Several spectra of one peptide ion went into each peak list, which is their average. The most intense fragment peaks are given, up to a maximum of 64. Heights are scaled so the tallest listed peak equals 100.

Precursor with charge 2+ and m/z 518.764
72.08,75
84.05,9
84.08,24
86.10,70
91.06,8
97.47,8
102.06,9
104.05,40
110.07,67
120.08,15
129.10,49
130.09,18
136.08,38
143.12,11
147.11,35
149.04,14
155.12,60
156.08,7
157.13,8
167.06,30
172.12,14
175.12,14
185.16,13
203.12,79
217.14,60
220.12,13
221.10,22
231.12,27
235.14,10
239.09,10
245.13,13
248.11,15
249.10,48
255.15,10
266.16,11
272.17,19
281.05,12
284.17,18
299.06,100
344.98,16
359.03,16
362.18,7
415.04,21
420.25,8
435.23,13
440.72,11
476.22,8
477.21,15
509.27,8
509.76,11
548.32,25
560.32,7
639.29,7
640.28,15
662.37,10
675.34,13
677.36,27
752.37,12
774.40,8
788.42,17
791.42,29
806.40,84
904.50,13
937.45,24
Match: Q[Gln->pyro-Glu]HLDYLHK, probability 0.95
PTMs: cyclisation to pyroglutamate on Q1
Chemical formula: C48H69N13O13
Calculated monoisotopic mass: 1035.5138 Da
Explained intensity: 32%
Protein match: Trehalose-6-phosphate hydrolase (treC, P28904)
Organism: Escherichia coli
What each peak is: a1 at 84.05; imm K-NH3 at 84.08; imm L/I at 86.10; imm H at 110.07; y1-H2O at 129.10; y1-NH3 at 130.09; imm Y at 136.08; y1 at 147.11; a2 at 221.10; b2 at 249.10; y2-H2O at 266.16; y2 at 284.17; b3 at 362.18; b4 at 477.21; p-H2O++ at 509.76; y4 at 560.32; b5 at 640.28; y5 at 675.34; y6 at 788.42
Likely also present: VMEELYPR (2+), giving y1 at 175.12; b2 at 231.12; y2 at 272.17; y3 at 435.23; y4 at 548.32; y5 at 677.36; y6 at 806.40; y7 at 937.45

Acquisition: The sample was taken from Escherichia coli. Fragmentation | HCD.